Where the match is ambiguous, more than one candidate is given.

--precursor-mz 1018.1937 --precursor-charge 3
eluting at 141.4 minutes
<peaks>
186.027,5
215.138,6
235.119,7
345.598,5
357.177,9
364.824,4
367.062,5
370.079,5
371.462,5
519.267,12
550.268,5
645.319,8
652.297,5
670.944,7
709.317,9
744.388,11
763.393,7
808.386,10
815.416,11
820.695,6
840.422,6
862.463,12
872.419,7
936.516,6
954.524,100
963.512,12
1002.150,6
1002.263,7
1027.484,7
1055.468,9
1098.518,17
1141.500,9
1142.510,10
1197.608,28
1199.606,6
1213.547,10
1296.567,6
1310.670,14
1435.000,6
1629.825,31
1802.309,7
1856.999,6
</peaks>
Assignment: VEQLYHEQAVLIPTFSPHTVSTTEGIR
Estimated confidence: fairly confident
Mods: none
Chemical formula: C137H214N36O43
Calculated mass: 3051.5665 Da
Mass error: -2.4 ppm
Matched intensity: 26%
Bond coverage: 8 of 26
Order not fixed by the main ion series: V1-Q3, L4-Q8, V10-L11, P13-H18, S21-R27
Identified fragments: b3 (357.177), y7 (763.393), y15++ (815.416), y8 (862.463), y9 (963.512), b8 (1027.484), b9 (1098.518), b11 (1310.670), y15 (1629.825)

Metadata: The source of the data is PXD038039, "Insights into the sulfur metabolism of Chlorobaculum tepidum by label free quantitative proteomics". The biological source of the sample is Chlorobaculum tepidum TLS. Conditions of this sample: material: whole cell lysate; time: 40 hours post incubation. enzyme=trypsin. Peptide fragmentation: HCD.